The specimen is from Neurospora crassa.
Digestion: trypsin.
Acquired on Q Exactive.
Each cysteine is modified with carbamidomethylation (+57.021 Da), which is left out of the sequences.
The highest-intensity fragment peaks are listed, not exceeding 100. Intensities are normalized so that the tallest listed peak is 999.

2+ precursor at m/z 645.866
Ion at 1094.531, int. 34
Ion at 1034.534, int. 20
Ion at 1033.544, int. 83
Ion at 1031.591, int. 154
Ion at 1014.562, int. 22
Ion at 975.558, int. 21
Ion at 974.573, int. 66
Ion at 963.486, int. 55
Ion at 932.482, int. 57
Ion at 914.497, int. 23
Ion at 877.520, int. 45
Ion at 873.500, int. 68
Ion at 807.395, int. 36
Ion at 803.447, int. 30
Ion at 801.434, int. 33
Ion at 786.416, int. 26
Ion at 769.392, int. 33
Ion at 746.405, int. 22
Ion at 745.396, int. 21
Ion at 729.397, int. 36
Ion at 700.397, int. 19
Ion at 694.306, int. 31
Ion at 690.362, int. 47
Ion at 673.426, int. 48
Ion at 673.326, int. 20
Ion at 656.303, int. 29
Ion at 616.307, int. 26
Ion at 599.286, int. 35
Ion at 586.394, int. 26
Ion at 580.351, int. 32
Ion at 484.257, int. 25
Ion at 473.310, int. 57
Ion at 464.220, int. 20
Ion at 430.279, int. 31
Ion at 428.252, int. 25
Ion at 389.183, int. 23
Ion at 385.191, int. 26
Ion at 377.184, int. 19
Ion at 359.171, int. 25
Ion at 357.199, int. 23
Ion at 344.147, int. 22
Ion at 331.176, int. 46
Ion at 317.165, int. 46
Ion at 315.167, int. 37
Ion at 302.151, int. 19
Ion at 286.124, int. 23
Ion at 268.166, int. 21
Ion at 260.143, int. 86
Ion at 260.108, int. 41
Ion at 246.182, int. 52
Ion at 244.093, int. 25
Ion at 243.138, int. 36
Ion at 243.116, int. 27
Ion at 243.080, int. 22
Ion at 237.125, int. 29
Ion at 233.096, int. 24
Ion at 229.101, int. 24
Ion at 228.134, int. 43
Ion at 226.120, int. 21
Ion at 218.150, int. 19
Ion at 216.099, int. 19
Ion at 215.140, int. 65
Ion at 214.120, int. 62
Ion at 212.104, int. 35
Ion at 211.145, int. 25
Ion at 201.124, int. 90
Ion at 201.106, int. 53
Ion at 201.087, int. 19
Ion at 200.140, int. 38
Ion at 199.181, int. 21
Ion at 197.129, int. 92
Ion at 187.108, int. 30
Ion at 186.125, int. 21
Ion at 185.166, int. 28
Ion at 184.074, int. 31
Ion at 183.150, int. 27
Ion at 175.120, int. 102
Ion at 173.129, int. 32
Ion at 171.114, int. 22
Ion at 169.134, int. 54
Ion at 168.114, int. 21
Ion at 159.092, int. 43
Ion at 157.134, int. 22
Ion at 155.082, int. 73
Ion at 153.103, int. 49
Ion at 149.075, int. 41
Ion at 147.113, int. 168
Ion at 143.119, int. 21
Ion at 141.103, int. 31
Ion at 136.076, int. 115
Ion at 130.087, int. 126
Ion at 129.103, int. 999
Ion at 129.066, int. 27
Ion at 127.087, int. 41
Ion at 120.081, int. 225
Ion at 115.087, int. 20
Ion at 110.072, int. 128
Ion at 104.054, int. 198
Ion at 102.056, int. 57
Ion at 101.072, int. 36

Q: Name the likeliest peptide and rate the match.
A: MKGPGFSLNLVK
Est. probability: 99%
Not ruled out: nothing close

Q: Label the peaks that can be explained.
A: 129.103 [y1-18]; 120.081 [F immonium]; 104.054 [M immonium]; 147.113 [y1]; 1031.591 [y10]; 130.087 [y1-17]; 260.143 [b2]; 974.573 [y9]; 473.310 [y4]; 246.182 [y2]; 673.426 [y6]; 317.165 [b3]; 877.520 [y8]; 315.167 [int(SLN)]; 212.104 [int(GPG)]; 580.351 [y11^2]; 243.116 [b2-17]; 586.394 [y5]; 616.307 [int(PGFSLN)]; 428.252 [int(SLNL)]; 359.171 [int(GPGF)]; 389.183 [int(PGFS)]; 1014.562 [y10-17]; 302.151 [int(PGF)]

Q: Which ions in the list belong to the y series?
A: y1, y2, y4, y5, y6, y8, y9, y10 and y11.

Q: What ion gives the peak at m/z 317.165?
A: m/z 317.165 is assigned as b3, that is, the first 3 residues (MKG), charge 1+.